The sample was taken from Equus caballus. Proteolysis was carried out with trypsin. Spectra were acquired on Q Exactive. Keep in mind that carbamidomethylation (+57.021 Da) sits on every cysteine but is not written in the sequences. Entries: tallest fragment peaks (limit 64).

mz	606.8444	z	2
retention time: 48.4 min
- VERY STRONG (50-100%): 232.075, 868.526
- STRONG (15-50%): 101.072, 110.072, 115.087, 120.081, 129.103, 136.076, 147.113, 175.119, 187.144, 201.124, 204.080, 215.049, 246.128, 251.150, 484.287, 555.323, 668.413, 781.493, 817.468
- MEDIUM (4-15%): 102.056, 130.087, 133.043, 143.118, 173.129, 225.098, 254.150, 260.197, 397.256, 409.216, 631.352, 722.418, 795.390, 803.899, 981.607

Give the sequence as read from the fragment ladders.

Precursor record: m/z 606.8444 | charge 2+ | neutral mass 1211.674 Da.

y ions read from the C-terminal end; the starting point is water plus a proton (19.018):
y1 147.113: +128.095 = K
y2 260.197: +113.084 = L/I
y3 397.256: +137.059 = H
y4 484.287: +87.031 = S
y5 555.323: +71.036 = A
y6 668.413: +113.090 = L/I
y7 781.493: +113.080 = L/I
y8 868.526: +87.033 = S
y9 981.607: +113.081 = L/I
Subtract the last y ion from the whole peptide (MH+): 231.07 = a gap consistent with A + C(+57.02)

That gives <gap 231.07>LSLLASHLK; these steps do not settle the rest. I and L are not distinguished.

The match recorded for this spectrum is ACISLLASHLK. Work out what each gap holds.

AC[Carbamidomethyl] accounts for the 231.07 gap (calc. 231.068).
The peptide's calculated mass is 1211.670 Da.

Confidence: firm
Peak annotations: 110.072: immonium H, 129.103: y1-H2O, 130.087: y1-NH3, 133.043: immonium C(cam), 147.113: y1, 173.129: internal IS-CO, 201.124: internal IS, 204.080: a2, 225.098: internal SH, 232.075: b2, 251.150: internal HL, 260.197: y2, 397.256: y3, 484.287: y4, 555.323: y5, 668.413: y6, 781.493: y7, 868.526: y8, 981.607: y9